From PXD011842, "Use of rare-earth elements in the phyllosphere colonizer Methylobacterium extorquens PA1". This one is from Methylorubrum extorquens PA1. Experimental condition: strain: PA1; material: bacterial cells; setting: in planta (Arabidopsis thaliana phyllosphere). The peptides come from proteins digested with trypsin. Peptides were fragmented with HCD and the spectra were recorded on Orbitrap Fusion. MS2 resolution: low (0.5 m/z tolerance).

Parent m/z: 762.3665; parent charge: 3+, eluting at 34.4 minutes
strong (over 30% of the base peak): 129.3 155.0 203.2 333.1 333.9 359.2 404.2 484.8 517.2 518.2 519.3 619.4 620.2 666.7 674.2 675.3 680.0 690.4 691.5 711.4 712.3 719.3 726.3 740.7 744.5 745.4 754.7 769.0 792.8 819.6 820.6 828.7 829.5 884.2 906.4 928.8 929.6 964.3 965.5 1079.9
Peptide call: VMQAAEAYKSQATSEATGQASR
Probability correct: 0.99
Modifications: none
Monoisotopic mass: 2284.0754 Da
Precursor error: +1.0 ppm
Matched intensity: 47%
Bond coverage: 11 of 21
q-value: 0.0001
Precursor neutral mass: 2284.078 Da
Stretches of unproven order: V1-Q3, A5-E6, K9-T13, G18-Q19, A20-R22
Annotation: {"y3 +ASR": 333.1, "y5 +GQ": 518.2, "y6 +T": 619.4, "y7 +A": 690.4, "y8 +E": 819.6, "y9 +S": 906.4, "y14^2": 711.4, "y15^2 +Y": 792.8, "y16^2 +A": 828.7, "y18^2 +AE": 928.8, "y19^2 +A": 964.3, "b3 +VMQ": 359.2, "a2": 203.2, "y6 13C": 620.2, "y7 13C": 691.5, "y8 13C": 820.6}